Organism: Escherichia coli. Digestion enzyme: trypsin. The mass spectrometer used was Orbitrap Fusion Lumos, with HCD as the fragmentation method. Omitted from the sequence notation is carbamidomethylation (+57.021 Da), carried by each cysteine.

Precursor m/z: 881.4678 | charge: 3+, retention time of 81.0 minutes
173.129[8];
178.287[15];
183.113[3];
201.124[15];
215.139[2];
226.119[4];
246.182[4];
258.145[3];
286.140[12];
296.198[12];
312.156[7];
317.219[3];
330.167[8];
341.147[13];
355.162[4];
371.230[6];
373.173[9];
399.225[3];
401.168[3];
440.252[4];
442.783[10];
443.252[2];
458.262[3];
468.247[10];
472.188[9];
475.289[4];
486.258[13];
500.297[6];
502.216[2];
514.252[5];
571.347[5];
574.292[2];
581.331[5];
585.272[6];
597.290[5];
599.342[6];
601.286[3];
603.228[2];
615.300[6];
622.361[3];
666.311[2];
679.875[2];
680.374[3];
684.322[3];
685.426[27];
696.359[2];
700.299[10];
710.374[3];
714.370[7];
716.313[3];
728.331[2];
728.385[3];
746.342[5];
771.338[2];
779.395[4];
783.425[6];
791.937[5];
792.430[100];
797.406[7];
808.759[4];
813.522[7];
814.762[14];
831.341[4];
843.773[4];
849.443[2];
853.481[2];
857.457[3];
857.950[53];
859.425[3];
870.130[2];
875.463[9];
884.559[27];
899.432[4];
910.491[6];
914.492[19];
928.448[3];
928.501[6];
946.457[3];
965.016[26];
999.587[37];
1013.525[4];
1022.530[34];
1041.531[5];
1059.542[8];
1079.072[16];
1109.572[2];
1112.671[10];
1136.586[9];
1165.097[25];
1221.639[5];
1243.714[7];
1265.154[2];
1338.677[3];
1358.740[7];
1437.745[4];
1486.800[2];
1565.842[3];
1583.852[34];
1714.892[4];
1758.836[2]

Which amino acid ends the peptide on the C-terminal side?
The residue is lysine (K).

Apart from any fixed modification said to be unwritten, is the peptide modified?
Yes, it bears deamidation on N16.

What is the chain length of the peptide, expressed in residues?
It has 25 residues.

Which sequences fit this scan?
LSLGDLDTLMPQDMIN(+0.98)AKPISAAVK (prob. 99%)

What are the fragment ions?
* 173.129 = a2
* 183.113 = b2-H2O
* 201.124 = b2
* 215.139 = int TL
* 226.119 = int PQ
* 246.182 = y2
* 258.145 = int SLG
* 286.140 = int LGD
* 296.198 = b3-H2O
* 312.156 = int LDT-H2O
* 317.219 = y3
* 330.167 = int LDT
* 341.147 = int PQD
* 371.230 = b4
* 373.173 = int SLGD
* 399.225 = int LGDL
* 401.168 = int GDLD
* 440.252 = int PISAA
* 442.783 = y9(2+)
* 443.252 = int LDTL
* 458.262 = y5-NH3
* 468.247 = b5-H2O
* 472.188 = int MPQD
* 475.289 = y5
* 486.258 = b5
* 500.297 = y10(2+)
* 571.347 = y6-NH3
* 581.331 = b6-H2O
* 585.272 = int PQDMI
* 599.342 = b6
* 622.361 = y12(2+)
* 679.875 = y13(2+)
* 680.374 = y13(2+)+i
* 685.426 = y7
* 696.359 = b7-H2O
* 700.299 = int PQDMIN(+0.98)
* 714.370 = b7
* 783.425 = y15-H2O(2+)
* 792.430 = y15(2+)
* 797.406 = b8-H2O
* 813.522 = y8
* 814.762 = y23(3+)
* 843.773 = y24(3+)
* 849.443 = y16-NH3(2+)
* 857.950 = y16(2+)
* 875.463 = precursor-H2O(3+)
* 884.559 = y9
* 910.491 = b9-H2O
* 914.492 = y17(2+)
* 928.501 = b9
* 965.016 = y18(2+)
* 999.587 = y10
* 1013.525 = y19-H2O(2+)
* 1022.530 = y19(2+)
* 1041.531 = b10-H2O
* 1059.542 = b10
* 1079.072 = y20(2+)
* 1112.671 = y11
* 1136.586 = y21(2+)
* 1165.097 = y22(2+)
* 1221.639 = y23(2+)
* 1243.714 = y12
* 1265.154 = y24(2+)
* 1358.740 = y13
* 1486.800 = y14
* 1565.842 = y15-H2O
* 1583.852 = y15
* 1714.892 = y16
* 1758.836 = b16